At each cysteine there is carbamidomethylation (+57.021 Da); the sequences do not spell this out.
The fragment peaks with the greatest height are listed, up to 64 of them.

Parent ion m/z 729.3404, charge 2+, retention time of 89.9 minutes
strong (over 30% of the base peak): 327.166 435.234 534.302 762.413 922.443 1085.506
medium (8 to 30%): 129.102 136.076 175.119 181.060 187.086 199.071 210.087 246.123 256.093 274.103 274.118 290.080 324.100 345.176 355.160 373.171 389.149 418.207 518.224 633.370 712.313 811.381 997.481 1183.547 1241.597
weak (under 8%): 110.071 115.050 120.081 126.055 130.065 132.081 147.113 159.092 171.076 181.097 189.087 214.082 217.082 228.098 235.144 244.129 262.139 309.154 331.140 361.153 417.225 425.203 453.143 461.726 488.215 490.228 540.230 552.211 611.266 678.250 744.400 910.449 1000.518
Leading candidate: ESGVYCEVVPYR 0.99
Modifications: only the fixed ones; Theoretical neutral mass: 1456.6657 Da; Precursor error: +0.4 ppm; Measured neutral mass: 1456.666 Da; Stretches of unproven order: E1-S2, P10-Y11
Peak assignments: y1 = 175.119, y3 = 435.234, y4 = 534.302, y5 = 633.370, y6 = 762.413, y7 = 922.443, y7²⁺ = 461.726, y8 = 1085.506, y10 = 1241.597, b2 = 217.082, b3 = 274.103, b4 = 373.171, y3-H2O = 417.225, y3-NH3 = 418.207, y6-H2O = 744.400, b2-H2O = 199.071, b3-H2O = 256.093, b4-H2O = 355.160, b5-H2O = 518.224, b6-H2O = 678.250, a2 = 189.087, a4 = 345.176, int SGV = 244.129, int CE = 290.080, int YC = 324.100, int CEV = 389.149, int YCE = 453.143, int CEVV = 488.215, int VYCE = 552.211, imm(Y) = 136.076

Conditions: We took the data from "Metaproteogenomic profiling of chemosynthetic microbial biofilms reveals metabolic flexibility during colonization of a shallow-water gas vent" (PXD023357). Sample conditions: organism: microbial mat metagenome (Epsilon- and Gammaproteobacteria); material: filamentous microbial biofilm; setting: shallow-water marine gas vent, about 3 m depth; extract: total protein, Laemmli buffer and urea, in-gel trypsin digest; method: label-free nanoLC-MS/MS, C18, Q Exactive HF, data-dependent acquisition. Proteins were proteolysed with trypsin.